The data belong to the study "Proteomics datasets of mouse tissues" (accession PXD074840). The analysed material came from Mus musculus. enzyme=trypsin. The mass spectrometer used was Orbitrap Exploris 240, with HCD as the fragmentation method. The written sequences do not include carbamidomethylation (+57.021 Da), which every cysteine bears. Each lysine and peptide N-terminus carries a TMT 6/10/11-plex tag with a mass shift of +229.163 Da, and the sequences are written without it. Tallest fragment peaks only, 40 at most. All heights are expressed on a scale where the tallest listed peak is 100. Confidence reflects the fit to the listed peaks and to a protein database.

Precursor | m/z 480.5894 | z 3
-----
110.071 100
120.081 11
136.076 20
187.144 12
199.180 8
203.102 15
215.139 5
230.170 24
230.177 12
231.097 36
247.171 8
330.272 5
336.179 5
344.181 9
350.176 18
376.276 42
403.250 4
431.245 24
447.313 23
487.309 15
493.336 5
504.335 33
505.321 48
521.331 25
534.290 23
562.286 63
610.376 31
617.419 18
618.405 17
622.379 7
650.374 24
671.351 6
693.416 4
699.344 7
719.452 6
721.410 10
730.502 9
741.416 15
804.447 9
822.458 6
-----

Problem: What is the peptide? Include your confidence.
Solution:
#1 GGSMHMYAK - 0.99

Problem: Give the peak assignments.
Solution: 110.071 (immonium H), 136.076 (immonium Y), 230.170 (intact tag), 350.176 (b5^2), 376.276 (y1), 403.250 (a3), 431.245 (b3), 447.313 (y2), 534.290 (a4), 562.286 (b4), 610.376 (y3), 671.351 (a5), 699.344 (b5), 741.416 (y4)

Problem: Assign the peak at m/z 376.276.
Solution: It is y1 at m/z 376.276: the last residue (K), charge 1+.

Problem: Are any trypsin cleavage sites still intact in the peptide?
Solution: No missed sites.

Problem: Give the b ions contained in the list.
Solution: b3, b4 and b5.